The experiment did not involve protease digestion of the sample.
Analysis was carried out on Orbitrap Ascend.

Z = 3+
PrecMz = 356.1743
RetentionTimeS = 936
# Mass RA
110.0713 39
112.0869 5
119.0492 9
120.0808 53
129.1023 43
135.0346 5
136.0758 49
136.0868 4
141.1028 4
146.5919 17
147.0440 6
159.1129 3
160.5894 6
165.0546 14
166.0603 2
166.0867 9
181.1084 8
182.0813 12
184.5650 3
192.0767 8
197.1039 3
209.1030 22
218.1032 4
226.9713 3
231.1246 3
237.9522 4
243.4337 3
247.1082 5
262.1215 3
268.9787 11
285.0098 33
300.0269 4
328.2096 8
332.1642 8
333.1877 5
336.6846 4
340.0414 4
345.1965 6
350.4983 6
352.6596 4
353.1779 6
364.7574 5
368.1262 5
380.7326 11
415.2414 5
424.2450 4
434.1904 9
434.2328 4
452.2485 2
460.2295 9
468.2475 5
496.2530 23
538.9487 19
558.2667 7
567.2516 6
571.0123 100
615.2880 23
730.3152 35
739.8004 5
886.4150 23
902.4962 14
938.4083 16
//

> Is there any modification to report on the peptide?
Nope.

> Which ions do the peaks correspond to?
182.0813 is y1 +Y | 558.2667 is y4 +GRY | 615.2880 is y5 +G | 730.3152 is y6 +D | 434.1904 is y7²⁺ +H | 938.4083 is y8 +A | 160.5894 is b3-NH3²⁺ | 218.1032 is b4-NH3²⁺ | 353.1779 is b7-NH3²⁺ | 350.4983 is precursor-NH3³⁺ | 110.0713 is immonium H | 112.0869 is immonium R-NH3 | 136.0758 is immonium Y

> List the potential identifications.
1) KAHDGGRYY	0.99